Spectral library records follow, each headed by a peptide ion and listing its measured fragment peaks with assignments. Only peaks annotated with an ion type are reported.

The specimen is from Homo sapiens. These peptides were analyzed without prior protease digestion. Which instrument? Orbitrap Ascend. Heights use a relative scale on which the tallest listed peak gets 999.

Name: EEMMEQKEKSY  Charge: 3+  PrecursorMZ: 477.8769
	(136.076, 205) immonium Y
	(182.081, 213) y(1)
	(231.098, 99) a(2)
	(233.096, 93) EM-CO internal
	(235.094, 103) MM-CO internal
	(241.081, 179) b(2)-H2O
	(259.093, 46) b(2)
	(261.090, 54) EM internal
	(263.088, 52) MM internal
	(269.114, 139) y(2)
	(372.123, 142) b(3)-H2O
	(382.700, 115) y(6)-H2O^2
	(383.195, 111) y(6)-NH3^2
	(391.850, 46) y(9)^3
	(456.228, 122) y(7)^2
	(654.346, 164) y(5)
	(782.409, 71) y(6)
	(893.444, 729) y(7)-H2O
	(911.450, 109) y(7)
	(1025.466, 166) y(8)-NH3
	(1042.488, 999) y(8)
	(1173.529, 632) y(9)
Certainty: almost certain

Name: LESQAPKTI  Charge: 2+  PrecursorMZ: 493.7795
	(132.102, 26) y(1)
	(215.139, 727) a(2)
	(216.098, 89) SQ internal
	(226.155, 435) PK internal
	(233.150, 74) y(2)
	(243.134, 391) b(2)
	(287.135, 50) SQA internal
	(297.193, 81) APK internal
	(320.195, 17) y(6)-H2O^2
	(327.203, 50) PKT internal
	(330.166, 40) b(3)
	(361.245, 61) y(3)
	(363.712, 24) y(7)-H2O^2
	(364.203, 28) y(7)-NH3^2
	(372.716, 27) y(7)^2
	(398.240, 37) APKT internal
	(440.214, 24) b(4)-H2O
	(440.287, 100) y(4)-H2O
	(458.227, 20) b(4)
	(458.298, 572) y(4)
	(511.251, 21) b(5)-H2O
	(511.327, 31) y(5)-H2O
	(529.263, 50) b(5)
	(529.335, 330) y(5)
	(639.383, 19) y(6)-H2O
	(640.368, 74) y(6)-NH3
	(657.394, 65) y(6)
	(726.416, 41) y(7)-H2O
	(744.426, 999) y(7)
	(837.445, 54) b(8)-H2O
	(855.457, 149) b(8)
	(873.469, 319) y(8)
Certainty: almost certain

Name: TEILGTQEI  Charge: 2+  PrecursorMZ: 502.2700
	(132.102, 469) y(1)
	(203.103, 232) a(2)
	(231.098, 396) b(2)
	(243.134, 999) y(2)-H2O
	(261.145, 57) y(2)
	(344.182, 241) b(3)
	(371.191, 75) y(3)-H2O
	(493.269, 61) precursor-H2O^2
	(529.264, 53) y(5)-H2O
	(725.389, 87) b(7)-H2O
	(854.430, 106) b(8)-H2O
Certainty: almost certain